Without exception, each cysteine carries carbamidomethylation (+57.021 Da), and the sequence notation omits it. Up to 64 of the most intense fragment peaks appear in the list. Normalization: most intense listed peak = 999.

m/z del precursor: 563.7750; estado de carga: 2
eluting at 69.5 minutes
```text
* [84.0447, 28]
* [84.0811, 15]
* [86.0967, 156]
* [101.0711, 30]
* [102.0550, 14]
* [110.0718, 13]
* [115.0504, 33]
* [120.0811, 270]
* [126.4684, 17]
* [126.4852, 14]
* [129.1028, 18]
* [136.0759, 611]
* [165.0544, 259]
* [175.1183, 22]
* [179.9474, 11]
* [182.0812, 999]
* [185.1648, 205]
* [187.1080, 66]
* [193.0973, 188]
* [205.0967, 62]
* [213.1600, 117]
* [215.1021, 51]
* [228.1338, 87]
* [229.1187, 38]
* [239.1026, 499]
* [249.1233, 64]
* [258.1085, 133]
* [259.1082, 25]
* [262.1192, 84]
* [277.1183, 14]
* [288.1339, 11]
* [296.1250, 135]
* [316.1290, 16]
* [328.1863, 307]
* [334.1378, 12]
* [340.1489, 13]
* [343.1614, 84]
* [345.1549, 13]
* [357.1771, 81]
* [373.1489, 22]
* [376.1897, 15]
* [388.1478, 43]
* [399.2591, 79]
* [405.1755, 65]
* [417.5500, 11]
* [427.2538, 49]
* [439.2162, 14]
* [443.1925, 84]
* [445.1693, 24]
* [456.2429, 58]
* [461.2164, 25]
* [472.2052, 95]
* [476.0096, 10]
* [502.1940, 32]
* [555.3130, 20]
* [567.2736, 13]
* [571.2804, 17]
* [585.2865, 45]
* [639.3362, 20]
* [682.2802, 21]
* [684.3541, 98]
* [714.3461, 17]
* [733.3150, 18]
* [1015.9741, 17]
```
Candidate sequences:
* VLDVQEFGGY	0.99
Elemental formula: C52H75N11O17 | Monoisotopic mass: 1125.5342 Da | Precursor mass error: +1.1 ppm | Matched intensity: 84% | Bond coverage: 8 of 9 | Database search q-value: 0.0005 | From protein: Alanine--tRNA ligase (ALA1, A0A8S8ZG11) | Measured neutral mass: 1125.535 Da | Cleavage: one end was not made by the enzyme | Order not fixed by the main ion series: V1-L2
Fragment ions: 182.08 (y1), 239.10 (y2), 296.13 (y3), 443.19 (y4), 213.16 (b2), 328.19 (b3), 427.25 (b4), 555.31 (b5), 684.35 (b6), 682.28 (y6-H2O), 185.16 (a2), 399.26 (a4), 115.05 (internal-GG), 187.11 (internal-DV-CO), 205.10 (internal-FG), 215.10 (internal-DV), 228.13 (internal-VQ), 229.12 (internal-LD), 249.12 (internal-EF-CO), 258.11 (internal-QE), 259.11 (internal-EF-H2O), 262.12 (internal-FGG), 277.12 (internal-EF), 316.13 (internal-EFG-H2O), 334.14 (internal-EFG), 343.16 (internal-DVQ), 357.18 (internal-VQE), 405.18 (internal-QEF), 456.24 (internal-LDVQ), 472.21 (internal-DVQE), 84.04 (immonium E-H2O), 86.10 (immonium L/I), 101.07 (immonium Q), 102.06 (immonium E), 120.08 (immonium F), 136.08 (immonium Y)

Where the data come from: The sample under study is from Sordaria macrospora. Recorded for this sample: strain: R19027 (wild type); genotype: wild type; genome: PRJNA391581; material: mycelium; time: 7 days; medium: BMM liquid medium; method: trypsin digestion, pH 8. Digestion: trypsin.